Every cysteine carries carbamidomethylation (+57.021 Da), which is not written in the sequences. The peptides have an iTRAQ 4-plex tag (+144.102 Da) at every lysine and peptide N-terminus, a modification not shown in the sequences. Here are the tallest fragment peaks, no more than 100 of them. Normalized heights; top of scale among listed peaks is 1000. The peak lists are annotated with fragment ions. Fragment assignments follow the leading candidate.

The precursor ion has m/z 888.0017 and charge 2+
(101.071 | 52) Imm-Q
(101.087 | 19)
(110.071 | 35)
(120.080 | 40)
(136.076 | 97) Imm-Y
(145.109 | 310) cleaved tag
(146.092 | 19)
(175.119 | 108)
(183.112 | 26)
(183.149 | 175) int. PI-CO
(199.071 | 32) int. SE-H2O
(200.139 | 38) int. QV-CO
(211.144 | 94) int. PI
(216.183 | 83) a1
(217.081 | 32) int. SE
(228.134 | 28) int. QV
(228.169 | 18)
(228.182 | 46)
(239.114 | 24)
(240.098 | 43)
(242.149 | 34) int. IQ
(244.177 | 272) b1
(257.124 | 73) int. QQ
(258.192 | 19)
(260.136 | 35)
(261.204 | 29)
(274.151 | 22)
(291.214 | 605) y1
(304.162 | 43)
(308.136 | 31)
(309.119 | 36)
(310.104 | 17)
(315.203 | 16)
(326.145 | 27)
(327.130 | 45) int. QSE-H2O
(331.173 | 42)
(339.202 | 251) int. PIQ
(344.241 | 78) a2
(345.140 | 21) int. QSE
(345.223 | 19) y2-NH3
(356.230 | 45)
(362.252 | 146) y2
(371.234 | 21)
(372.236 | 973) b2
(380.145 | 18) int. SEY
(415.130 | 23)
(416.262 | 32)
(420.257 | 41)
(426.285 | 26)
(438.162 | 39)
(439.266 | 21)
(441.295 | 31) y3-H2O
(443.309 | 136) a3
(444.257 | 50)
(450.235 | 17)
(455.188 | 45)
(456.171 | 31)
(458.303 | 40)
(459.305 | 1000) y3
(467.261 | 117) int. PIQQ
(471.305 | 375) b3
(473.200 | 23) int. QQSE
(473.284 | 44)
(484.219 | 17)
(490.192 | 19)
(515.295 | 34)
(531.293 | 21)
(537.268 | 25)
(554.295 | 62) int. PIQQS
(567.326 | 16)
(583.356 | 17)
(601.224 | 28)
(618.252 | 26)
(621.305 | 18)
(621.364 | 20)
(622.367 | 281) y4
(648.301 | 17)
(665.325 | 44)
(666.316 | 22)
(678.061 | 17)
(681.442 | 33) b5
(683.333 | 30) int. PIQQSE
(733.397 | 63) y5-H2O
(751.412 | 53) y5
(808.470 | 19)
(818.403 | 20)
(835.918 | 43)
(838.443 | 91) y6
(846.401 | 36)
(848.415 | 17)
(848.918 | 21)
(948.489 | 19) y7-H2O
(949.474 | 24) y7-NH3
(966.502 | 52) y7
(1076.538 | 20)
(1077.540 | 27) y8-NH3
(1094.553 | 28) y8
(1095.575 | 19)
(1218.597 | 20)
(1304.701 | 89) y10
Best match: VQVPIQQSEYPAK
Conf.: 99%
Molecular formula: C75[13C]6H131N19[15N]2O23 | Share of listed intensity explained: 78% | Bond coverage: 11 of 12 | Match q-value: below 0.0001 | Protein: Actin-like 11 (Actl11, Q9D5V1) | Organism: Mus musculus | Precursor neutral mass: 1773.989 Da | Residues the ladder does not order: P4-I5

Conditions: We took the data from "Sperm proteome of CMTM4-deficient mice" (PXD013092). Taxon: Mus musculus. Recorded for this sample: material: sperm; itraq mix: Cmtm4 knockout and wild type. Digestion enzyme: trypsin. Which instrument? Q Exactive.